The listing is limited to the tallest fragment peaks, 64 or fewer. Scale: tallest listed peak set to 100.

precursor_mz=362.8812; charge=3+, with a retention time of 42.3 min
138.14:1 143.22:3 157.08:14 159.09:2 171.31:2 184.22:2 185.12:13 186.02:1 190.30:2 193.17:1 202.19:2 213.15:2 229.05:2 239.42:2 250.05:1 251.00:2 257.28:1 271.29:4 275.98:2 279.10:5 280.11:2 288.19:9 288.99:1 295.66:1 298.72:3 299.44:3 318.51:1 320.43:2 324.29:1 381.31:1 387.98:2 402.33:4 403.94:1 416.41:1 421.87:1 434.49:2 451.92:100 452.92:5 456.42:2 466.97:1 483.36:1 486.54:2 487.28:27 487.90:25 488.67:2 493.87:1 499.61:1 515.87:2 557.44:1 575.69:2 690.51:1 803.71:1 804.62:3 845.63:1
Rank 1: LAVLDWNKK (very high, 99%)
Modified residues: none
Calculated mass: 1085.6233 Da
Precursor error: -1.4 ppm
Matched intensity: 59%
Bond coverage: 4 of 8
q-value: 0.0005
Measured neutral mass: 1085.622 Da
Ions assigned: y4^2 = 288.19; y6^2 = 402.33; y7^2 = 451.92; y8^2 = 487.28; b2 = 185.12; a2 = 157.08

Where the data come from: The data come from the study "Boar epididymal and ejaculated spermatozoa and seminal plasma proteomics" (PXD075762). Taxonomy: Sus scrofa domesticus. Sample details: strain: Pietrain; material: epididymal spermatozoa; health: mature fertile; fraction: gel band 17; extract: SDS extraction, SDS-PAGE in-gel tryptic digest. Protease for the digest: trypsin. Acquisition details: instrument LTQ Orbitrap Velos, fragmentation CID. MS2 resolution: low (0.5 m/z tolerance).